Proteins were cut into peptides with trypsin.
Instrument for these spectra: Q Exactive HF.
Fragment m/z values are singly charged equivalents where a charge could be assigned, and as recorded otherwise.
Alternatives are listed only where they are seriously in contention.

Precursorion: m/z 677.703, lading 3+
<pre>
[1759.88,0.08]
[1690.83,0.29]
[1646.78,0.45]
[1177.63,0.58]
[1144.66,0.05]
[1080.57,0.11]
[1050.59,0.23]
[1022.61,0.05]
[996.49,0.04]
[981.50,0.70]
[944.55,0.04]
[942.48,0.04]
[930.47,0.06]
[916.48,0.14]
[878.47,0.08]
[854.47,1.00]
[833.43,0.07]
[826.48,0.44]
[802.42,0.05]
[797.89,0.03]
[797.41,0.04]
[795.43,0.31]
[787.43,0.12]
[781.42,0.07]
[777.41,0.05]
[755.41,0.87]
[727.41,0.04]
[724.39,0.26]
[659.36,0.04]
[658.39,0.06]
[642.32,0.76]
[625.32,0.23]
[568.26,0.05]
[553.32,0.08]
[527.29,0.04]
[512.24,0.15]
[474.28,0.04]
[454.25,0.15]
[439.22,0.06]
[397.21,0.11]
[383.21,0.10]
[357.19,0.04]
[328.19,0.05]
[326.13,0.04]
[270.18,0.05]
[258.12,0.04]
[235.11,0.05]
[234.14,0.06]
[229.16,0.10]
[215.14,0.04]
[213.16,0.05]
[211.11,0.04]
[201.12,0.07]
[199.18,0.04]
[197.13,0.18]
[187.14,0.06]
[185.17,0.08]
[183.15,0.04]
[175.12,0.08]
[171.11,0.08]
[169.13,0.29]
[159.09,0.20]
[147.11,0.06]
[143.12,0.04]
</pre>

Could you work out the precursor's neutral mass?
The value is 2030.087 Da, the product of (m/z − 1.00728) and 3.

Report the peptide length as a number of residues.
17 amino acid residues.

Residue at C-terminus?
Lysine (K)

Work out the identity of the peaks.
internal AV-CO 143.12
y1 147.11
imm W 159.09
internal VP-CO 169.13
internal AV 171.11
internal LV-CO 185.17
internal VP 197.13
internal LV 213.16
y2 234.14
internal WA 258.12
internal DLV 328.19
internal VWA 357.19
internal PVW 383.21
y3 397.21
internal PVWA 454.25
y4 512.24
b4 527.29
internal PVWAV 553.32
y5 625.32
b5 642.32
y6 724.39
a6 727.41
b6 755.41
y7 795.43
a7 826.48
b7 854.47
y8 981.50
b9 1050.59
y9 1080.57
y10 1177.63

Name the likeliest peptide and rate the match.
1. RQLEDLVPVWAVLDYSK	0.99

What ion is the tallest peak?
What appears at m/z 854.47 is b7, namely the first 7 residues (RQLEDLV), charge 1+.

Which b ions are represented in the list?
b4, b5, b6, b7 and b9.

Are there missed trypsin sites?
Missed after R1; count 1.

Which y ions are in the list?
y1, y2, y3, y4, y5, y6, y7, y8, y9 and y10.